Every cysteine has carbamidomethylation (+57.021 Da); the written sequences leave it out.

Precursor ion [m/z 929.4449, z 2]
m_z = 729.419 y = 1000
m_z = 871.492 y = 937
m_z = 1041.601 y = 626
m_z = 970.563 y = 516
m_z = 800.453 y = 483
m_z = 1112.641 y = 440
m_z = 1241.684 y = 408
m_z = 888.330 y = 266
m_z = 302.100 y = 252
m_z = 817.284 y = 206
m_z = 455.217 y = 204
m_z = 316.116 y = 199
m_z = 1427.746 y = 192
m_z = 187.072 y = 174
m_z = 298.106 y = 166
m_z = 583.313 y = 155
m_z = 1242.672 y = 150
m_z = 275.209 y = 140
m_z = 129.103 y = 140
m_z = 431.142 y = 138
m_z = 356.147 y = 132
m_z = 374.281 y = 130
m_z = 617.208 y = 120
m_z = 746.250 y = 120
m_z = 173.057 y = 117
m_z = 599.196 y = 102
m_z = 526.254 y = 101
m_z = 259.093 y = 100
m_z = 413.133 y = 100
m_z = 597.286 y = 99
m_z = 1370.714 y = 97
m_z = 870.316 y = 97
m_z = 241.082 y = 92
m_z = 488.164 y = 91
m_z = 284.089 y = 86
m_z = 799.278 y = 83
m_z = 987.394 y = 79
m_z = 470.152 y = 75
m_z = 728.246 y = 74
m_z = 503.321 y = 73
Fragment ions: y2 +KK = 275.209; y3 +V = 374.281; y4 +E = 503.321; y6 +PE = 729.419; y7 +A = 800.453; y8 +A = 871.492; y9 +V = 970.563; y10 +A = 1041.601; y11 +A = 1112.641; y12 +E = 1241.684; y13 +E = 1370.714; y14 +G = 1427.746; b2 +DG = 173.057; b3 +E = 302.100; b4 +E = 431.142; b5 +G = 488.164; b6 +E = 617.208; b7 +E = 746.250; b8 +A = 817.284; b9 +A = 888.330; b10 +V = 987.394; y1-H2O = 129.103; b3-H2O = 284.089; b4-H2O = 413.133; b5-H2O = 470.152; b6-H2O = 599.196; b7-H2O = 728.246; b8-H2O = 799.278; b9-H2O = 870.316; internal GE = 187.072; internal EE-H2O = 241.082; internal EE = 259.093; internal GEE-H2O = 298.106; internal GEE = 316.116; internal PEE = 356.147; internal PEEV = 455.217; internal PEEVK = 583.313
Possible identities:
1. DGEEGEEAAVAAPEEVKK | 99%
Modifications: none
Molecular formula: C77H124N20O33
Precursor error: +6.1 ppm
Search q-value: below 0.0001
Protein match: Small ribosomal subunit protein eS8z (RPS8A, Q93VG5)
Residues: 135-152
Neutral mass: 1856.875 Da
Residues whose order the peaks leave open: D1-G2, P13-E14

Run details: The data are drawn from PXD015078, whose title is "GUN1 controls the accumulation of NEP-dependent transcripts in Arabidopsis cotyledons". Material from Arabidopsis thaliana was analysed. Conditions of this sample: strain: Col-0; genotype: wild type; material: seedlings (cotyledons); treatment: lincomycin; time: 6 days after sowing; extract: soluble protein fraction. Digested with trypsin. Which instrument? Q Exactive.